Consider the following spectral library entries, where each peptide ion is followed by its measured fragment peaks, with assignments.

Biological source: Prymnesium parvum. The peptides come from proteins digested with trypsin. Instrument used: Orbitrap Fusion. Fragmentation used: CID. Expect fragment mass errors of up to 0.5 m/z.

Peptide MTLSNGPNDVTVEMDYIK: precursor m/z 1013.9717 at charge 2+
538.2/206 y4,
669.3/302 y5,
781.3/237 y6-NH3,
798.4/999 y6,
798.9/280,
811.5/259,
895.3/222,
897.7/370,
898.4/314,
930.9/233,
978.0/316,
982.5/310,
986.9/214,
995.4/208,
996.1/444,
996.5/227,
996.9/218,
998.5/555 y8,
1002.5/308,
1005.5/224,
1088.8/220,
1097.6/193 y9,
1140.5/379,
1152.5/204,
1162.8/227,
1163.3/269,
1163.8/273,
1176.6/227,
1193.6/274,
1211.5/350 b12-H2O,
1212.5/224,
1260.2/245,
1338.1/302,
1359.4/205,
1376.8/405,
1423.7/327 y12,
1424.6/322 y12 M+1,
1480.7/716 y13,
1481.7/695 y13 M+1,
1641.9/215
Certainty: 0.99

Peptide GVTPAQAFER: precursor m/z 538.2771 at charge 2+
157.1/30,
185.1/84,
213.1/107,
242.1/30,
258.1/466 b3,
259.1/49,
278.2/110,
314.1/37,
341.3/46,
373.2/29,
409.7/636 y7(2+),
410.3/229,
411.3/41,
416.2/30,
426.2/60 b5,
444.3/31,
451.3/87 y3,
460.2/681 y8(2+),
460.7/450,
522.3/66 y4,
523.4/34,
529.2/725,
529.7/801 parent-H2O(2+),
530.3/77,
554.3/50 b6,
612.4/30,
625.3/73 b7,
650.2/52,
650.5/74,
659.3/32,
703.3/29 y6-H2O,
707.8/31,
798.3/90,
799.4/62,
818.5/999 y7,
819.4/496 y7 M+1,
901.3/31,
919.5/139 y8,
920.4/74 y8 M+1,
929.5/35
Certainty: 0.99